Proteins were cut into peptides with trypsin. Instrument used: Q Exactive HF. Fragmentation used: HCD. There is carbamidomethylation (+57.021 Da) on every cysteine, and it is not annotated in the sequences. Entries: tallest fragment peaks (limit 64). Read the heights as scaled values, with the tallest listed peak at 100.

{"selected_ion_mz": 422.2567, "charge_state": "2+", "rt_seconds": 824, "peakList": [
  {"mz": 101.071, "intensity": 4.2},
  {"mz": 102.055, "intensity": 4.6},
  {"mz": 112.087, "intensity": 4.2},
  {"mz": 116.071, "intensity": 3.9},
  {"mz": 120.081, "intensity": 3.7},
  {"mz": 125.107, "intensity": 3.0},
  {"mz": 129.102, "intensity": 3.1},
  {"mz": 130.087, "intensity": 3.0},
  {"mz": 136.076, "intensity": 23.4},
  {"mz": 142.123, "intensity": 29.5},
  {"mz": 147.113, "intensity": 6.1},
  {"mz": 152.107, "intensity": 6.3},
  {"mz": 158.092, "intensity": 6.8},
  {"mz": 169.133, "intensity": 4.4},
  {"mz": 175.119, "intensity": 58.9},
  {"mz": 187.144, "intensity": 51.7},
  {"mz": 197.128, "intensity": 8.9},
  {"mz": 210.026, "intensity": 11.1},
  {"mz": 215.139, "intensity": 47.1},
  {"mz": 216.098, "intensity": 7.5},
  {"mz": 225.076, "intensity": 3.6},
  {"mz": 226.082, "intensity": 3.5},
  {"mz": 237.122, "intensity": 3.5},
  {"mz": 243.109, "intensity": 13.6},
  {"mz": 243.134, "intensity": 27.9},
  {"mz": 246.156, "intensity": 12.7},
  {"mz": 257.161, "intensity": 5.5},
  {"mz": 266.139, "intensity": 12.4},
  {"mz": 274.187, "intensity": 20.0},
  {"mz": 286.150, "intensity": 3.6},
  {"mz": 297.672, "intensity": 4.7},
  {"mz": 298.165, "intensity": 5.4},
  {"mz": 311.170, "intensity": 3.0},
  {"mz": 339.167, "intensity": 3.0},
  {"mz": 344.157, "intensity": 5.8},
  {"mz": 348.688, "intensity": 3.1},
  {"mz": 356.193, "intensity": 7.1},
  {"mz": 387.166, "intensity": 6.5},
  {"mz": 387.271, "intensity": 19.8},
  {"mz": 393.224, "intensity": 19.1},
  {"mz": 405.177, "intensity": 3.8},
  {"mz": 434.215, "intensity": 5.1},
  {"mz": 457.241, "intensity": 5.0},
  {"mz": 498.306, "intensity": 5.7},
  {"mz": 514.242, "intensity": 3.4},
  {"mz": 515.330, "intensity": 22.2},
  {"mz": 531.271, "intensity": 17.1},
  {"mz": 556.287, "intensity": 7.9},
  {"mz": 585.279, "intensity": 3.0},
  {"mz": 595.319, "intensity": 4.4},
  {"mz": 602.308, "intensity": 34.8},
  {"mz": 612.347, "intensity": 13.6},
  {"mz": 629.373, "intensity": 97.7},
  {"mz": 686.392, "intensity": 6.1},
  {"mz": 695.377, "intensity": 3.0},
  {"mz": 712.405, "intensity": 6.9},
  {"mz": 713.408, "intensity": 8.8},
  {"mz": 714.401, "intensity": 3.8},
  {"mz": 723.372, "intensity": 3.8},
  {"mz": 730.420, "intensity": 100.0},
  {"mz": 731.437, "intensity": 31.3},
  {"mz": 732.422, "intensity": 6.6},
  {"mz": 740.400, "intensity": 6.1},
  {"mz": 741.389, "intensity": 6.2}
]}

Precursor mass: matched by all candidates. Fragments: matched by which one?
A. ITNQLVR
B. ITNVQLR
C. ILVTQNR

Answer: A, ITNQLVR. b and y ion matches: 8 for A, 5 for B and 2 for C.

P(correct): 99%
Peaks accounted for: imm Q 101.071 | imm R-NH3 112.087 | y1-NH3 158.092 | y1 175.119 | a2 187.144 | b2-H2O 197.128 | b2 215.139 | int. TN 216.098 | int. NQ 243.109 | y2-NH3 257.161 | y2 274.187 | b3-H2O 311.170 | int. TNQ 344.157 | int. NQL 356.193 | y3 387.271 | b4 457.241 | y4-NH3 498.306 | y4 515.330 | y5-NH3 612.347 | y5 629.373 | y6-H2O 712.405 | y6 730.420